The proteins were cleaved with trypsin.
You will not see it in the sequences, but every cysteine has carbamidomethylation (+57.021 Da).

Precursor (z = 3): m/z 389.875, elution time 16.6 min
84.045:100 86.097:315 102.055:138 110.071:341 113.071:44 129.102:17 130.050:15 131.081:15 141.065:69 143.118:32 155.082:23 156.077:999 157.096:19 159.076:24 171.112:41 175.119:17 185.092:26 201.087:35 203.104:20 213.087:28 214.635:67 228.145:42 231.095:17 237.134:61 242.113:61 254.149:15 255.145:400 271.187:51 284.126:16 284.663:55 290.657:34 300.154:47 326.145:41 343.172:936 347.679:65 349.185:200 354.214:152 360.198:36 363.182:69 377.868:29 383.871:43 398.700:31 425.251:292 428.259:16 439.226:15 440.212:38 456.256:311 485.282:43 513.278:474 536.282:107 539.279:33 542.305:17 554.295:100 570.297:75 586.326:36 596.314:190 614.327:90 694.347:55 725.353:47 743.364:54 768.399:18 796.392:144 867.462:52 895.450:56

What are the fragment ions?
156.077 y1, 343.172 b3, 513.278 b5, 255.145 y2, 110.071 Imm-H, 86.097 Imm-L/I, 456.256 b4, 425.251 y4, 596.314 b6-H2O, 354.214 y3, 796.392 b8-H2O, 102.055 Imm-E, 536.282 y5-H2O, 84.045 Imm-E-H2O, 554.295 y5, 614.327 b6, 141.065 internal-GT-H2O, 363.182 b7-H2O 2+, 347.679 y7-H2O 2+, 237.134 y2-H2O, 694.347 y7-H2O, 743.364 b7, 725.353 b7-H2O, 300.154 internal-ADI, 383.871 prec-H2O 3+, 485.282 a5, 228.145 b2, 171.112 internal-IG, 326.145 b3-NH3, 586.326 a6, 201.087 internal-EA, 143.118 internal-IG-CO, 398.700 b8-H2O 2+, 159.076 internal-GT, 428.259 a4, 131.081 internal-GT-CO, 439.226 b4-NH3

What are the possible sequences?
RADIGTEAVVH
Match probability: 99%

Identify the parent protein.
N-acetyltransferase domain-containing protein (SMACR_08486, A0A8S9A124), residues 238 to 248.

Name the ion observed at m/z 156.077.
m/z 156.077 is due to y1, that is, the last residue (H), charge 1+.

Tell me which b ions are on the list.
b2, b3, b4, b5, b6 and b7.

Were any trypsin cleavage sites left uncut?
After R1; 1 in total.